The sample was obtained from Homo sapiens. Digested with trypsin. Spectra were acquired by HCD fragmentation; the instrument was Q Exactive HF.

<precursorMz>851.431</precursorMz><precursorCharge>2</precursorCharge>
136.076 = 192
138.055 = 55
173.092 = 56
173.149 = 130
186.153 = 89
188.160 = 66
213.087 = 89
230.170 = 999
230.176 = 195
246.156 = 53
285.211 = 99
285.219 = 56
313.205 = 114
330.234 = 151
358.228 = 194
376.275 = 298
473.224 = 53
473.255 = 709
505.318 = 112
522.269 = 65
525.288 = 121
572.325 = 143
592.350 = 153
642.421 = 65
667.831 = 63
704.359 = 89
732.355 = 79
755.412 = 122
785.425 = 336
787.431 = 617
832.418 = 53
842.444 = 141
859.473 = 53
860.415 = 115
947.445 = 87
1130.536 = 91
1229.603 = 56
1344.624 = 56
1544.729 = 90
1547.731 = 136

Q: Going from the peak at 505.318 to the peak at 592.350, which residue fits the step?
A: The interval measures 87.032 and matches serine (S), residue mass 87.032.

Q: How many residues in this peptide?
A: 10 residues long.

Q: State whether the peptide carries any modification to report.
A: Yes, this peptide has a TMT 6/10/11-plex tag on the N-terminus, carbamidomethylation on C4 and a TMT 6/10/11-plex tag on K10.

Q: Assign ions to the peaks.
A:
| m/z | ion |
|---|---|
| 376.275 | y1 |
| 505.318 | y2 |
| 592.350 | y3 |
| 755.412 | y4 |
| 842.444 | y5 |
| 1130.536 | y7 |
| 1229.603 | y8 |
| 1344.624 | y9 |
| 358.228 | b1 |
| 473.255 | b2 |
| 572.325 | b3 |
| 732.355 | b4 |
| 860.415 | b5 |
| 947.445 | b6 |
| 330.234 | a1 |
| 704.359 | a4 |
| 832.418 | a5 |
| 136.076 | imm Y |
| 230.170 | intact tag |

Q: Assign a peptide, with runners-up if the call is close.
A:
  [+229.1629]-QDVC[+57.0215]QSYSEK[+229.1629] - 99%

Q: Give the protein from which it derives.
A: RNA polymerase II-associated protein 3 (RPAP3, Q9H6T3), residues 516 to 525.

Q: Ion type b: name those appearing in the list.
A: b1, b2, b3, b4, b5 and b6.